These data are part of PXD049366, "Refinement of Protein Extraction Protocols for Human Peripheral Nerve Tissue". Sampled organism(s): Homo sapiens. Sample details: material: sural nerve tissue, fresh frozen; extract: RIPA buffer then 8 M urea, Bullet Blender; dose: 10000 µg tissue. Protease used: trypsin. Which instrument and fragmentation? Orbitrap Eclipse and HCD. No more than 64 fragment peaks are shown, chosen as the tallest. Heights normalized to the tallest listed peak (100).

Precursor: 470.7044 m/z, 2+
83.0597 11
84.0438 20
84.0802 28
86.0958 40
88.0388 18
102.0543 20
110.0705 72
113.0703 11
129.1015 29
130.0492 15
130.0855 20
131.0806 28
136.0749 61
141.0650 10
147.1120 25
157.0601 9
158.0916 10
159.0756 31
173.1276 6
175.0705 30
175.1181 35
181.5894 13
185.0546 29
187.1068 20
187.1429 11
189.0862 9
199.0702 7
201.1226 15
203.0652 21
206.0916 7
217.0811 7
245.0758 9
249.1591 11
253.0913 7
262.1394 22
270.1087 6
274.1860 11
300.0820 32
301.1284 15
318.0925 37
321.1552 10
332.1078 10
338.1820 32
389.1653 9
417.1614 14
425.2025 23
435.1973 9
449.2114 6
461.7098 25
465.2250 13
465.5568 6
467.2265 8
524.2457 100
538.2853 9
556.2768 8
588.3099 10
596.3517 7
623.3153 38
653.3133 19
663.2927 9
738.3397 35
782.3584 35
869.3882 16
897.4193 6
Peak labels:
175.1181 → y1
338.1820 → y2
467.2265 → y3
524.2457 → y4
623.3153 → y5
738.3397 → y6
203.0652 → b2
318.0925 → b3
417.1614 → b4
158.0916 → y1-NH3
321.1552 → y2-NH3
449.2114 → y3-H2O
185.0546 → b2-H2O
300.0820 → b3-H2O
88.0388 → a1
175.0705 → a2
389.1653 → a4
84.0438 → imm. E-H2O
102.0543 → imm. E
136.0749 → imm. Y
Peptide call: DSDVGEYR
Confidence in the match: 99%
Mods: none; Molecular formula: C38H57N11O17; Bonds covered: 6 of 7; Specificity: one end was not made by the enzyme